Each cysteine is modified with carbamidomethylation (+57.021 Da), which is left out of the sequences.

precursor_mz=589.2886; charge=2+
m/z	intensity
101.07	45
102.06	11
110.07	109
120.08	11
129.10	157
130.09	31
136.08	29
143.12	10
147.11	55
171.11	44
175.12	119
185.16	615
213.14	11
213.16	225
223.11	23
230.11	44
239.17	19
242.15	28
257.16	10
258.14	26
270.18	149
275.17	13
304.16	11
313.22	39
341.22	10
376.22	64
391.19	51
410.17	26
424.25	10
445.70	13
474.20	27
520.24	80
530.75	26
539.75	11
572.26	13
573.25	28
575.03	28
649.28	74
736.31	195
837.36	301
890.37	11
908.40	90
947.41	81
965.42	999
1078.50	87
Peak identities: 175.12 -> y1 | 304.16 -> y2 | 391.19 -> y3 | 520.24 -> y4 | 649.28 -> y5 | 736.31 -> y6 | 837.36 -> y7 | 908.40 -> y8 | 965.42 -> y9 | 1078.50 -> y10 | 539.75 -> y10 2+ | 213.16 -> b2 | 270.18 -> b3 | 341.22 -> b4 | 410.17 -> y7-H2O 2+ | 445.70 -> y8-H2O 2+ | 947.41 -> y9-H2O | 474.20 -> y9-H2O 2+ | 530.75 -> y10-H2O 2+ | 424.25 -> b5-H2O | 185.16 -> a2 | 313.22 -> a4 | 143.12 -> int. LG-CO | 171.11 -> int. LG | 230.11 -> int. GAT | 242.15 -> int. LGA | 102.06 -> Imm-E
Proposed sequence: VLGATSEESER (0.99)
Modified residues: none; Elemental formula: C47H80N14O21; Monoisotopic mass: 1176.5622 Da; Intensity explained: 83%; Order taken from the database: none

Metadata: Sample: Homo sapiens. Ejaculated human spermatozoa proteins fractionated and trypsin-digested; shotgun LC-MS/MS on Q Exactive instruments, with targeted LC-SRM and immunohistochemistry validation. Sample details: material: ejaculated spermatozoa. Proteins were proteolysed with trypsin. Ions fragmented via HCD.